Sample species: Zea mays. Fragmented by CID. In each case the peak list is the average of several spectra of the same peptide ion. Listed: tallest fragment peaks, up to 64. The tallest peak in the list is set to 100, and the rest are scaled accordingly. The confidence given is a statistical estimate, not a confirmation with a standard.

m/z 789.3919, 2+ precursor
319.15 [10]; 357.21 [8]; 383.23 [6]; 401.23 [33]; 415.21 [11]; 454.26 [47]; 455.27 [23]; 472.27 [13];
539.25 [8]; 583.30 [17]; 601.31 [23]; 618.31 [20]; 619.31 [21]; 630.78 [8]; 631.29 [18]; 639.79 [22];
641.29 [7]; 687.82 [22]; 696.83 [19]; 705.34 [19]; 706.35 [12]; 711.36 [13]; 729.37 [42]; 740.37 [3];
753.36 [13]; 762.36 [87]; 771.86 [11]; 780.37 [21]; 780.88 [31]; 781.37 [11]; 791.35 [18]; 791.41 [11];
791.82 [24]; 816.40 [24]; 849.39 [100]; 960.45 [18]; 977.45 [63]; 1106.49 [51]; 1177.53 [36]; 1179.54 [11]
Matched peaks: y5 618.31; y6 +S 705.34; y7 +G 762.36; y8 +S 849.39; y9 +Q 977.45; y10 +E 1106.49; y11 +A 1177.53; y12^2 +T 639.79; b4 401.23; b5 +A 472.27; b6 +E 601.31; b7 +Q 729.37; b8 +S 816.40; b10 +GS 960.45; y12-18^2 630.78; y12-17^2 631.29; y13-17^2 687.82; b4-18 383.23; b5-18 454.26; b6-18 583.30; b7-18 711.36; p-18^2 780.37; p-17^2 780.88; LTAE internal 415.21; b5-18 iso1 455.27; y6 iso1 706.35
Candidates:
1) SVLTAEQSGSSENLR: 99%
Mods: none
Chemical formula: C63H108N20O27
Bond coverage: 8 of 14
Order taken from the database: S1-L3, S11-R15